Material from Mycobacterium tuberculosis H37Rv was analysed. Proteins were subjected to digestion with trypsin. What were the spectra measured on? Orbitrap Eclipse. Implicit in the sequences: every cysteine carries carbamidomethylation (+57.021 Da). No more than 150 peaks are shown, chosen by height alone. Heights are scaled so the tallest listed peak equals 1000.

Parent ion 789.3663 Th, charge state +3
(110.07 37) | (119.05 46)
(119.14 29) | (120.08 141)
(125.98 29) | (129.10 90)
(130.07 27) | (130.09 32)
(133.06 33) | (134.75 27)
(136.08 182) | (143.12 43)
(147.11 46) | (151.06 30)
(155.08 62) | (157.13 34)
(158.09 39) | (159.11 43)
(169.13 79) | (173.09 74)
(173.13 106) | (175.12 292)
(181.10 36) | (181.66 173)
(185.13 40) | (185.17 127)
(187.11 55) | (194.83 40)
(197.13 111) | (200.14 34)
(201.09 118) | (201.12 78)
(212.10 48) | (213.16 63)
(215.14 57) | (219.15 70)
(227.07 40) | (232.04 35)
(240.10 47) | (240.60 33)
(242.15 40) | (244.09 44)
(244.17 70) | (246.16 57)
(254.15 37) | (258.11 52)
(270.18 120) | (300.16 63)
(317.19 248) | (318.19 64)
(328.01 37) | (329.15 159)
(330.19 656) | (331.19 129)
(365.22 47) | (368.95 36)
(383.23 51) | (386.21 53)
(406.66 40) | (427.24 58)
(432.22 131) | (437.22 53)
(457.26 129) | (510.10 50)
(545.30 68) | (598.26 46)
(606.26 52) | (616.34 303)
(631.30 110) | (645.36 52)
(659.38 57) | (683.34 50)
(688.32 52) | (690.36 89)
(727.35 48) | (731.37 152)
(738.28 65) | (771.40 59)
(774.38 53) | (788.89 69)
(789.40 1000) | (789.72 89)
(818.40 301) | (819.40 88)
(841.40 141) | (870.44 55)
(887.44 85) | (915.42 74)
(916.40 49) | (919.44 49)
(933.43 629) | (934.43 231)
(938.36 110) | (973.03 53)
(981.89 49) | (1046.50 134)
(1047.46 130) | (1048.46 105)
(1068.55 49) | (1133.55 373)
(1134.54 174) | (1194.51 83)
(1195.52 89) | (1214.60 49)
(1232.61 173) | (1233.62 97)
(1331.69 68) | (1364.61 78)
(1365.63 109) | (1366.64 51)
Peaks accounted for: 136.08 is Imm-Y; 157.13 is AL-CO internal; 158.09 is y1-NH3+; 159.11 is VS-CO internal; 169.13 is PV-CO internal; 173.09 is a2+; 173.13 is SI-CO internal; 175.12 is y1+; 185.13 is AL internal; 187.11 is VS internal; 197.13 is PV internal; 201.09 is b2+; 201.12 is SI internal; 240.10 is EQ-H2O internal; 246.16 is y2+; 258.11 is EQ internal; 300.16 is y6-NH3++; 317.19 is y3+; 329.15 is b3+; 383.23 is PVVS internal; 432.22 is y4+; 545.30 is y5+; 616.34 is y6+; 731.37 is y7+; 818.40 is y8+; 819.40 is y8+ M+1; 915.42 is y9-H2O+; 916.40 is y9-NH3+; 933.43 is y9+; 934.43 is y9+ M+1; 938.36 is b8+; 1046.50 is y10+; 1133.55 is y11+; 1134.54 is y11+ M+1; 1214.60 is y12-H2O+; 1232.61 is y12+; 1331.69 is y13+
Top candidate: AEQMAEDYPVVSIDSDALDAAR
Estimated probability: 99%
Mods: none
Monoisotopic mass: 2365.0744 Da
Precursor mass error: +1.1 ppm
Intensity explained: 45%
Backbone bonds with an ion: 16 of 21
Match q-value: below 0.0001
Protein: Conserved protein (Rv2683, I6X540)
Location: 21-42
Protein's organism: Mycobacterium tuberculosis
Observed mass: 2365.077 Da
Residues the ladder does not order: A1-E2, M4-Y8